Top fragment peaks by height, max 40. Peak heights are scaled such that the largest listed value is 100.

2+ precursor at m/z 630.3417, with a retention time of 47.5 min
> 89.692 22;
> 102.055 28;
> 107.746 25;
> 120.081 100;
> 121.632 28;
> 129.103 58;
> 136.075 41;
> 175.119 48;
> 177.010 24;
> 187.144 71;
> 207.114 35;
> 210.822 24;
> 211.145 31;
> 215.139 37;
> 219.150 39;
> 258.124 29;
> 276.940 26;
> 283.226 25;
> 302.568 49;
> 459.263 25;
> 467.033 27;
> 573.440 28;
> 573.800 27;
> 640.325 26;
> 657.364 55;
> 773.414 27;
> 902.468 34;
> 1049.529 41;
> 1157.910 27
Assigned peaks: 175.119 [y1], 459.263 [y4], 773.414 [y7], 902.468 [y8], 1049.529 [y9], 573.800 [y10(2+)], 211.145 [b2], 102.055 [E immonium], 120.081 [F immonium]
Top hit: IPFENISGQVR
ID confidence: almost certain
Competing matches: none
Mods: none | Elemental formula: C56H90N16O17 | Calculated mass: 1258.6670 Da | Precursor mass error: +1.5 ppm | Intensity explained: 34% | Cleavages seen: 6 of 10 | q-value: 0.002 | Source protein: DUF952 domain-containing protein (ASPBRDRAFT_206706, A0A1L9UMW0) | Location: 66-76 | Residues the ladder does not order: N5-S7, G8-V10

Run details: organism=Aspergillus brasiliensis CBS 101740. Experimental condition: strain: CBS 101740; material: conidia; treatment: pulsed light; dose: 1.24 J/cm2. Enzymatic digestion was performed using trypsin. The spectra were recorded on Q Exactive HF.